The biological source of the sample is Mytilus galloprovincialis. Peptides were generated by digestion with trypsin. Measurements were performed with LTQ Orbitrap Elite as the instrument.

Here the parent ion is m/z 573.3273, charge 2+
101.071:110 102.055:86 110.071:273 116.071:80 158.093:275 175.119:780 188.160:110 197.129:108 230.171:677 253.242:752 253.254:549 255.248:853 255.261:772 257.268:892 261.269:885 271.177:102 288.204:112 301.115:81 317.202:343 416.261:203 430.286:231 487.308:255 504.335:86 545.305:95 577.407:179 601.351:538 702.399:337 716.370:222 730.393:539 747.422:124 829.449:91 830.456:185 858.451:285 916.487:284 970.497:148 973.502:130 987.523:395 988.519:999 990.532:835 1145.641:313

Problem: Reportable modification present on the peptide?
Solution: Yes, as follows: a TMT 6/10/11-plex tag on the N-terminus.

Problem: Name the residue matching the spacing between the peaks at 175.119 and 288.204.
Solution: The gap amounts to 113.085; the matching residue is leucine or isoleucine (L/I) at residue mass 113.084.

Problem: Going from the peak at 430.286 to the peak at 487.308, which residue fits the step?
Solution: The step is 57.022; glycine (G) has residue mass 57.021 and matches it.

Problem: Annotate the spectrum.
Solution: 101.07 is immonium Q, 102.06 is immonium E, 158.09 is y1-NH3, 175.12 is y1, 230.17 is intact tag, 271.18 is y2-NH3, 288.20 is y2, 301.12 is internal GNE, 317.20 is b1, 416.26 is y3, 430.29 is b2, 487.31 is b3, 545.31 is y4, 601.35 is b4, 702.40 is a5, 716.37 is y6, 730.39 is b5, 829.45 is y7, 830.46 is a6, 858.45 is b6, 1145.64 is p

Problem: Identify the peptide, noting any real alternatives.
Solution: [+229.1629]-SIGNEQIR
Posterior probability: 99%

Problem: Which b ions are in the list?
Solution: b1, b2, b3, b4, b5 and b6.